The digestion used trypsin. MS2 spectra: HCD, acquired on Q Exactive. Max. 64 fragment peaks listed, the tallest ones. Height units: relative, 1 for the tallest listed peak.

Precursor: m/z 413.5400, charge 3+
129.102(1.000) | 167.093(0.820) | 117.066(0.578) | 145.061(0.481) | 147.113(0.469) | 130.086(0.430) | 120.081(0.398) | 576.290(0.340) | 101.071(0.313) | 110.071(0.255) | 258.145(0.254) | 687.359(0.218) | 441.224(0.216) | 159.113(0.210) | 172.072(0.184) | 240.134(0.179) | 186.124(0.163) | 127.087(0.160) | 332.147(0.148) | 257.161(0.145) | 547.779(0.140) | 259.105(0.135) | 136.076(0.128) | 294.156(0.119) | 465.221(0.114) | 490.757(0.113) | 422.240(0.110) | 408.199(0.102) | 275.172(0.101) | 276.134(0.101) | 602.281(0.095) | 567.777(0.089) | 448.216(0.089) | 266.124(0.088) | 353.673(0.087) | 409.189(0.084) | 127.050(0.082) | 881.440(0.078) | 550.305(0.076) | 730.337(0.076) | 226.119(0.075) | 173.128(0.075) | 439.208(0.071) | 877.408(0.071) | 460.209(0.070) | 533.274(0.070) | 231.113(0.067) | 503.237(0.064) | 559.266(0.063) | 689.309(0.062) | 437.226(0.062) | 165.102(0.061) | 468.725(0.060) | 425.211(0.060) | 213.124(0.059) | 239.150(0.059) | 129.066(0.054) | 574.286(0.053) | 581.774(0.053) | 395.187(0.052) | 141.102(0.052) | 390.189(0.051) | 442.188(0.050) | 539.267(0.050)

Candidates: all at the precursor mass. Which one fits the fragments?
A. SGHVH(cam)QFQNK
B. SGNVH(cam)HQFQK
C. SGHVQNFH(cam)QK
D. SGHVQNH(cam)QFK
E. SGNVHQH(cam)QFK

Option: B; peptide: SGNVH(cam)HQFQK.

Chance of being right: 90%
Annotation:
- y1-H2O, 129.10
- a2, 117.07
- b2, 145.06
- y1, 147.11
- y1-NH3, 130.09
- Imm-F, 120.08
- y9 2+, 576.29
- Imm-Q, 101.07
- Imm-H, 110.07
- y2-NH3, 258.15
- y5, 687.36
- y6 2+, 441.22
- int(GN), 172.07
- int(H(cam)H), 332.15
- y2-H2O, 257.16
- y8 2+, 547.78
- b3, 259.11
- int(VH(cam)), 294.16
- int(GNVH(cam)), 465.22
- y7 2+, 490.76
- y3, 422.24
- int(NVH(cam)), 408.20
- y2, 275.17
- int(QF), 276.13
- y9-NH3 2+, 567.78
- int(HQ), 266.12
- b7 2+, 409.19
- b2-H2O, 127.05
- y6, 881.44
- y4, 550.31
- int(H(cam)HQ), 460.21
- y4-NH3, 533.27
- b6, 689.31
- y8-NH3 2+, 539.27